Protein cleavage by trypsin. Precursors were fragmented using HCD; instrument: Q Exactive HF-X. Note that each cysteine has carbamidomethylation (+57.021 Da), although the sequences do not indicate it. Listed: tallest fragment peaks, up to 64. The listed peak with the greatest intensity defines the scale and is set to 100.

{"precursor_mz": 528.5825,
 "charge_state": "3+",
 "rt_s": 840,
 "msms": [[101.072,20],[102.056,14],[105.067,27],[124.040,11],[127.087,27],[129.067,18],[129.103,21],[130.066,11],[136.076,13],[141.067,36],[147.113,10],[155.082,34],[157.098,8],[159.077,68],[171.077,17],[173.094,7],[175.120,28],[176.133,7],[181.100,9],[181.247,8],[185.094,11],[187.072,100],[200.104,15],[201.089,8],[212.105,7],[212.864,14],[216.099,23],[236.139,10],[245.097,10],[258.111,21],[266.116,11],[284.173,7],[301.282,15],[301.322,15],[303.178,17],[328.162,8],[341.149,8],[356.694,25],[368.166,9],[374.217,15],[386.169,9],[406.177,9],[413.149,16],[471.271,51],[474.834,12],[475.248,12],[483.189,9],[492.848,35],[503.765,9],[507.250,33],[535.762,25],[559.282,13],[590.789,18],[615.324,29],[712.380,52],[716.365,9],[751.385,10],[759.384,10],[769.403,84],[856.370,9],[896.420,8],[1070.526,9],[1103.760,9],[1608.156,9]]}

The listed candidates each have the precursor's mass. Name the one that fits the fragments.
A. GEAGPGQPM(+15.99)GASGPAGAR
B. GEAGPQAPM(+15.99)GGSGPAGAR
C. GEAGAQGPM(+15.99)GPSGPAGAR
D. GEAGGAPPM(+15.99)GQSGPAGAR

It's C: GEAGAQGPM(+15.99)GPSGPAGAR.

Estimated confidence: near certain
Interpreted peaks: 101.072 immonium Q, 102.056 immonium E, 127.087 internal GP-CO, 129.067 internal AG, 155.082 internal GP, 157.098 internal PS-CO, 159.077 a2, 173.094 internal EA-CO, 175.120 y1, 185.094 internal PS, 187.072 b2, 200.104 internal AQ, 201.089 internal EA, 236.139 y5^2, 245.097 internal PM(+15.99), 258.111 b3, 303.178 y3, 328.162 internal AGAQ, 356.694 y8^2, 374.217 y4, 386.169 b5, 471.271 y5, 475.248 y11-CH4SO^2, 507.250 y11^2, 535.762 y12^2, 590.789 y13-H2O^2, 615.324 y7, 712.380 y8, 751.385 y9-H2O, 769.403 y9